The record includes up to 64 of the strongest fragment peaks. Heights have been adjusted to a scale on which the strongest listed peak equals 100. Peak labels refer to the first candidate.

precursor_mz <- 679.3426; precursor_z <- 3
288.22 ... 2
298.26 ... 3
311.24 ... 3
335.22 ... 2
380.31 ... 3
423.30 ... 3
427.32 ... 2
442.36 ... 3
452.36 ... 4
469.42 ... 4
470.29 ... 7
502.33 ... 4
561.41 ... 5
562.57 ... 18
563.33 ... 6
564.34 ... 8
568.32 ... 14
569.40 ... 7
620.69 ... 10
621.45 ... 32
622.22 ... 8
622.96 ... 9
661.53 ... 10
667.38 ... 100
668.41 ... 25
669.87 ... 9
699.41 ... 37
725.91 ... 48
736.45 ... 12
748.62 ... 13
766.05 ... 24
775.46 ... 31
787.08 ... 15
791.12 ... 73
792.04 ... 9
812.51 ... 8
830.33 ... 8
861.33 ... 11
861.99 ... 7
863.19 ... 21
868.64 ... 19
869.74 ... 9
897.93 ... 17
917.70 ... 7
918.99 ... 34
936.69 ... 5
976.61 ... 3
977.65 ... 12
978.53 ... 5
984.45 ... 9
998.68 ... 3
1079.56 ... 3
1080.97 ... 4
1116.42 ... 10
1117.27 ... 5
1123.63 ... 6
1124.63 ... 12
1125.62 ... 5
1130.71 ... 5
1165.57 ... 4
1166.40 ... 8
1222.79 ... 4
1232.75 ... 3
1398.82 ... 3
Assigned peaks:
ion	m/z
y5++	311.24
y7++	442.36
b4-NH3	470.29
y9++	561.41
b5-H2O or b10-H2O++	568.32
y5	621.45
b12-H2O++	699.41
y12++	725.91
y6	736.45
y13++	775.46
b14-H2O++	812.51
y14++	868.64
y15++	918.99
y8	984.45
y10	1222.79
Possible identities:
* QATWVDLTHTFDPEIPR[Label:13C(6)15N(4)] [99%]
Molecular formula: C86[13C]6H136N20[15N]4O28 | Theoretical neutral mass: 2035.0039 Da | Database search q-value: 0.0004 | Protein's organism: Staphylococcus aureus | Residues whose order the peaks leave open: Q1-A2, D6-L7, P13-R17

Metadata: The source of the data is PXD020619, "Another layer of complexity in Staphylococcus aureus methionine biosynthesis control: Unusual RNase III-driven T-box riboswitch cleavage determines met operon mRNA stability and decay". Source organism: Staphylococcus aureus subsp. aureus str. Newman. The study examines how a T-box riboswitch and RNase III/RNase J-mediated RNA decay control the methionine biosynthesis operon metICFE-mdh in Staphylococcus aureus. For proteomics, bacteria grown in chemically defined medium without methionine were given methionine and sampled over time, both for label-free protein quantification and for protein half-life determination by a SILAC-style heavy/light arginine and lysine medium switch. Digestion of the proteins employed trypsin. Fragments were measured at unit resolution, so match them within 0.5 m/z.